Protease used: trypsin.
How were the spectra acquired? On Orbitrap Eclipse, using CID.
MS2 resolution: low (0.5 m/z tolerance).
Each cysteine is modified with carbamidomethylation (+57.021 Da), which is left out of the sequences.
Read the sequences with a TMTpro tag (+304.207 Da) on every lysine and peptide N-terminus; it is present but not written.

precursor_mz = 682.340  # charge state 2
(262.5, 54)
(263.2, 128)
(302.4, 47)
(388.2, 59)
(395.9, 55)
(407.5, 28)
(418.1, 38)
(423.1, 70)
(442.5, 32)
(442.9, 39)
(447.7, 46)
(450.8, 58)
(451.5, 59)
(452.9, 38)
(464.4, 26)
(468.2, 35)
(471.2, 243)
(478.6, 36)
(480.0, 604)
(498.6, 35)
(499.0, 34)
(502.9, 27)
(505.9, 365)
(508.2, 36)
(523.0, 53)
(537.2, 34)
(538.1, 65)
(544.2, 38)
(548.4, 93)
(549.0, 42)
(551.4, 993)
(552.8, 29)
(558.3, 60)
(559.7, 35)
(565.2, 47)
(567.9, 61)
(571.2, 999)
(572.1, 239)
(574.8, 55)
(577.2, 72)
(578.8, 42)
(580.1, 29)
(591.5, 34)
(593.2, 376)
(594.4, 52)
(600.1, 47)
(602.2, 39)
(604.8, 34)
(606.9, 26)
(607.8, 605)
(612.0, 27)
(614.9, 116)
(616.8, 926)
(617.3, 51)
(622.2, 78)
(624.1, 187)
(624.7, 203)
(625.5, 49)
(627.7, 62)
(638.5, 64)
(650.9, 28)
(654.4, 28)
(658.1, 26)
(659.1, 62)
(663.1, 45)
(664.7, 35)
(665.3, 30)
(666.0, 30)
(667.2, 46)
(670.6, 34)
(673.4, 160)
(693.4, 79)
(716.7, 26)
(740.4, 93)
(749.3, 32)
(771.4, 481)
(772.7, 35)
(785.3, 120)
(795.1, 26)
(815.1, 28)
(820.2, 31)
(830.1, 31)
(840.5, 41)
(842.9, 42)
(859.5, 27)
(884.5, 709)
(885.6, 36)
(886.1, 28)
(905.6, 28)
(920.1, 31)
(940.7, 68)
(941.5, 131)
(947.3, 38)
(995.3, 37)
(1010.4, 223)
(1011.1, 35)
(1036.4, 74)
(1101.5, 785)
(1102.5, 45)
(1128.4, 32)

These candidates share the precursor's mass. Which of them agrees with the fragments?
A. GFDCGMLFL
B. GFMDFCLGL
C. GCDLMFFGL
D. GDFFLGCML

Answer: D

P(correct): 99%
Interpreted peaks:
263.2  y2
423.1  y3
480.0  y4
593.2  y5
594.4  y5 iso1
673.4  prec-H2O^2
740.4  y6
771.4  b4
884.5  b5
885.6  b5 iso1
941.5  b6
1101.5  b7
1102.5  b7 iso1